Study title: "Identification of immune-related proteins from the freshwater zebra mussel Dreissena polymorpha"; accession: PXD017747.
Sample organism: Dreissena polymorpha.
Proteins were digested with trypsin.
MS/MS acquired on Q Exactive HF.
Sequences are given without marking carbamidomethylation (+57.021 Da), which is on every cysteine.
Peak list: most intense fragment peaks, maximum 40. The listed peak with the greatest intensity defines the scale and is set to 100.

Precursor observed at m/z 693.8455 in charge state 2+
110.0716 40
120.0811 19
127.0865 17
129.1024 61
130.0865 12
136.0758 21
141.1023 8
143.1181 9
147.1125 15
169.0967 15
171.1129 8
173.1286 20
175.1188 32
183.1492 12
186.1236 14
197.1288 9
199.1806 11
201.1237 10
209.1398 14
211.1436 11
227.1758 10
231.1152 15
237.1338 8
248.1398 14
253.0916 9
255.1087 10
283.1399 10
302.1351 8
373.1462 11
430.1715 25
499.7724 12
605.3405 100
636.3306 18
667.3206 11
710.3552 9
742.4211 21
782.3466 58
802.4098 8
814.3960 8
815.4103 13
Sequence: DRTFFDPAVYR
Confidence in the match: good
Molecular formula: C64H91N17O18
Precursor error: +2.6 ppm
Matched intensity: 36%
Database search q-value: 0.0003
Organism: Dreissena polymorpha
Measured neutral mass: 1385.676 Da
Marked peaks:
immonium F: 120.08
immonium Y: 136.08
y1: 175.12
b2-NH3: 255.11
y5: 605.34
y10++: 636.33
b5: 667.32
b6: 782.35